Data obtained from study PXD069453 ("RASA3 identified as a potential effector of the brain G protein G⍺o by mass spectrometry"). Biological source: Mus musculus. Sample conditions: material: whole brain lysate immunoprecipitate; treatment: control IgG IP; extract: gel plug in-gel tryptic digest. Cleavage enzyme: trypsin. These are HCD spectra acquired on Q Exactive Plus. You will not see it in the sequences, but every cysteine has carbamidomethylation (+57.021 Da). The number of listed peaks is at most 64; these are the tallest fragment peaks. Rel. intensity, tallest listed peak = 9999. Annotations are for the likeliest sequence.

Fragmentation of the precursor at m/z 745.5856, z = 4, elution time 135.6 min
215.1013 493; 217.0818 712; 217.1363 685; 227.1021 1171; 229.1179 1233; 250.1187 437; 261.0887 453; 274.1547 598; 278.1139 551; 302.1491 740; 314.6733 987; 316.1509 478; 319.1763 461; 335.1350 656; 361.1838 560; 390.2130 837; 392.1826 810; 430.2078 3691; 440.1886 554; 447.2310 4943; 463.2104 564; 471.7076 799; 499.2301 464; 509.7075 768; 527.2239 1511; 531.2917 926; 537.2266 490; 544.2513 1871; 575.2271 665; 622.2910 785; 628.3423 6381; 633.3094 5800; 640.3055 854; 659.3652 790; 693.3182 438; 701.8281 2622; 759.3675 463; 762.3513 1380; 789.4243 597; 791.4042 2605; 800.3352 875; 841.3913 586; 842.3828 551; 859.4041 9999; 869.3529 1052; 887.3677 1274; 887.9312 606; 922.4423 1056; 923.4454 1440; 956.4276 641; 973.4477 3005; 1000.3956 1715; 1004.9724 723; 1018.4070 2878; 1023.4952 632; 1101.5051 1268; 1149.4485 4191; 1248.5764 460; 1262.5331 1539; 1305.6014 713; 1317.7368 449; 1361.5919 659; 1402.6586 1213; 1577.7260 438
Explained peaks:
* 859.4041 = y(8)
* 633.3094 = y(6)
* 447.2310 = y(5)
* 1149.4485 = b(10)
* 430.2078 = y(8)(2+)
* 973.4477 = y(9)
* 1018.4070 = b(9)
* 701.8281 = y(13)(2+)
* 544.2513 = internal PGFQN
* 1000.3956 = b(9)-18
* 1262.5331 = b(11)
* 527.2239 = b(5)
* 762.3513 = y(7)
* 887.3677 = b(8)
* 1101.5051 = y(10)
* 1402.6586 = y(13)
* 227.1021 = internal PE
* 869.3529 = b(8)-18
* 800.3352 = b(7)
* 640.3055 = b(6)
* 390.2130 = y(4)
* 622.2910 = b(6)-18
* 509.7075 = b(9)(2+)
* 302.1491 = internal PGF
* 1305.6014 = y(12)
* 217.0818 = internal DT
* 575.2271 = b(10)(2+)
* 1361.5919 = b(12)
* 956.4276 = y(9)-17
* 841.3913 = y(8)-18
* 440.1886 = b(4)
* 842.3828 = y(8)-17
* 215.1013 = internal VD
* 316.1509 = internal VDT
* 1248.5764 = y(11)
* 693.3182 = y(13)-17(2+)
Rank 1: SSQHSLCSMMIVDTPGFQNPEWGGSAR
Probability correct: 0.99
Mods: only the fixed ones
Molecular formula: C125H191N37O42S3
Calculated mass: 2978.3109 Da
Error: +0.8 ppm
Explained intensity: 70%
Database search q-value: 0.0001
Species: Mus musculus
Order not fixed by the main ion series: S1-H4, D13-T14, G24-R27